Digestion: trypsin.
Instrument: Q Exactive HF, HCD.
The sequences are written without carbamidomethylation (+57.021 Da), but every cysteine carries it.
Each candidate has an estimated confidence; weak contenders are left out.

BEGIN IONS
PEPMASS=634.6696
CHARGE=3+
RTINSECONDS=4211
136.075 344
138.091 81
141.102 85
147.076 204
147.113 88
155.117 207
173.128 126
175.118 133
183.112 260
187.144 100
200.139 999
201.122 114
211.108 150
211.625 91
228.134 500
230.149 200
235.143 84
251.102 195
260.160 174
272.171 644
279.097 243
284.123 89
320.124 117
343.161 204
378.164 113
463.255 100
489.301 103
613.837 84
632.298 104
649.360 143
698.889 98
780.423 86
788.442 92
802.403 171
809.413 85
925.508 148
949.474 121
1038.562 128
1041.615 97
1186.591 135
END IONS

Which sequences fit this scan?
NLDYVATSIHEAVTKIQ (prob. 99%)

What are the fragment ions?
136.075 -> imm(Y), 147.076 -> y1, 173.128 -> int(SI-CO), 183.112 -> int(SI-H2O), 200.139 -> a2, 201.122 -> int(SI), 211.108 -> b2-NH3, 228.134 -> b2, 230.149 -> int(TK), 251.102 -> int(DY-CO), 260.160 -> y2, 279.097 -> int(DY), 343.161 -> b3, 378.164 -> int(DYV), 463.255 -> y8(2+), 489.301 -> y4, 613.837 -> y11(2+), 649.360 -> y12(2+), 698.889 -> y13(2+), 780.423 -> y14(2+), 788.442 -> y7, 925.508 -> y8

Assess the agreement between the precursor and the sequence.
The calculated m/z is 634.6704, so the error is -1.3 ppm.

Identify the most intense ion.
Peak at m/z 200.139, assigned a2: the first 2 residues (NL), charge 1+, minus CO.

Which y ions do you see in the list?
y1, y2, y4, y7, y8, y11, y12, y13 and y14.

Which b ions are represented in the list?
b2 and b3.